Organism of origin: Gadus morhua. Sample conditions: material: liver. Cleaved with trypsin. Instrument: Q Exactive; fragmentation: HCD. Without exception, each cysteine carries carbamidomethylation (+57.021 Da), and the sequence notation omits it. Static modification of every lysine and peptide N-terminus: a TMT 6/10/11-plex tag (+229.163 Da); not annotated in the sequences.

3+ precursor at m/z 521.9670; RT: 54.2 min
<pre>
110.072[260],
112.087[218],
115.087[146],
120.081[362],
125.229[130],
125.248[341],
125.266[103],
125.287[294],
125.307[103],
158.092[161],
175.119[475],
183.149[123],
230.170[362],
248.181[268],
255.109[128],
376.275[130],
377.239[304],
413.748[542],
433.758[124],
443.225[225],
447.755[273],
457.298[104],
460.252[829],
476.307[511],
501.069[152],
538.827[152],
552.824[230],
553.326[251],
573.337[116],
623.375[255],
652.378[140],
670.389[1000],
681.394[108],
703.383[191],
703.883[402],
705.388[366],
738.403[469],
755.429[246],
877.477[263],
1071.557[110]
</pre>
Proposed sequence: FVFDRPLPTSR, probability 0.99
Modified residues: only the fixed ones | Formula: C70[13C]4H115N18[15N]O18 | Calculated monoisotopic mass: 1562.8772 Da | Matched intensity: 65% | Protein match: Proteasome subunit alpha type (psma1, A0A8C5A1U5) | Position in protein: 126-136 | Taxon: Gadus morhua | Residues whose order the peaks leave open: P8-S10
Fragment annotation:
mz,ion
112.087,Imm-R-NH3
120.081,Imm-F
158.092,y1-NH3
175.119,y1
230.170,cleaved tag
377.239,b1
413.748,y7^2
443.225,y4-NH3
447.755,b5^2
460.252,y4
476.307,b2
552.824,b7^2
553.326,b7^2+i
573.337,y5
623.375,b3
652.378,y6-H2O
670.389,y6
738.403,b4
877.477,b5-NH3
1071.557,y9-NH3